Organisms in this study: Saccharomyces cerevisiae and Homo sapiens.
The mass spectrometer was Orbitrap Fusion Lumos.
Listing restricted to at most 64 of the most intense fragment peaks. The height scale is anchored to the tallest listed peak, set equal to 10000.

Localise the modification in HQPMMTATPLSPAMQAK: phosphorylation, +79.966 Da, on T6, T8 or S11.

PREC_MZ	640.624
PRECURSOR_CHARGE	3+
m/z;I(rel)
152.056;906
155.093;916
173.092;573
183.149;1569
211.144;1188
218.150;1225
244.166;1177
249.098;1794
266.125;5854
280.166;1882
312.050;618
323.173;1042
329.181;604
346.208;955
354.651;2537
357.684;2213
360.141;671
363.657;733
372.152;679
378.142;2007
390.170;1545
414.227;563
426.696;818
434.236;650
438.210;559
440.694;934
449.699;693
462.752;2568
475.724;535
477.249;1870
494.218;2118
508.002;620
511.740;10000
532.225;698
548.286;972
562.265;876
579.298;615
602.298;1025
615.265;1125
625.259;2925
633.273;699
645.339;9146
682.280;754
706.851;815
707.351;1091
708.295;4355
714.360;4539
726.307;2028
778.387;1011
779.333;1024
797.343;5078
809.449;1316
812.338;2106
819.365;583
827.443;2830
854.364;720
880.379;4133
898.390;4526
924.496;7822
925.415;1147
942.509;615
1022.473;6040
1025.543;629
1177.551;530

The site is S11, and the peptide is written HQPMMTATPLS(ph)PAMQAK. The ion evidence from y9(2+) at 511.740, b8 at 898.390 and y9 at 1022.473 matches a modified S11 and not a modification on T8. For y9(2+) at 511.740, b7 at 797.343 and y9 at 1022.473, S11 gives a match and placement on T6 gives none.

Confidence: very high, 99%
Peak annotations:
m/z 173.09: TA internal
m/z 183.15: PL-28 internal
m/z 211.14: PL internal
m/z 218.15: y2
m/z 249.10: b2-17
m/z 266.13: b2
m/z 323.17: y6(2+)
m/z 329.18: y3-17
m/z 346.21: y3
m/z 354.65: b6-18(2+)
m/z 357.68: y7-98(2+)
m/z 360.14: PMM internal
m/z 363.66: b6(2+)
m/z 378.14: PLS(ph) internal
m/z 390.17: b7-18(2+)
m/z 414.23: y8-98(2+)
m/z 440.69: b8-18(2+)
m/z 449.70: b8(2+)
m/z 462.75: y9-98(2+)
m/z 477.25: y4
m/z 494.22: b4
m/z 511.74: y9(2+)
m/z 532.23: PMMTA internal
m/z 548.29: y5
m/z 562.27: y10(2+)
m/z 625.26: b5
m/z 633.27: PMMTAT internal
m/z 645.34: y6
m/z 708.30: b6-18
m/z 714.36: y7-98
m/z 726.31: b6
m/z 797.34: b7
m/z 812.34: y7
m/z 819.37: y15-17(2+)
m/z 827.44: y8-98
m/z 880.38: b8-18
m/z 898.39: b8
m/z 924.50: y9-98
m/z 925.42: y8
m/z 1022.47: y9
m/z 1025.54: y10-98
m/z 1177.55: b11-98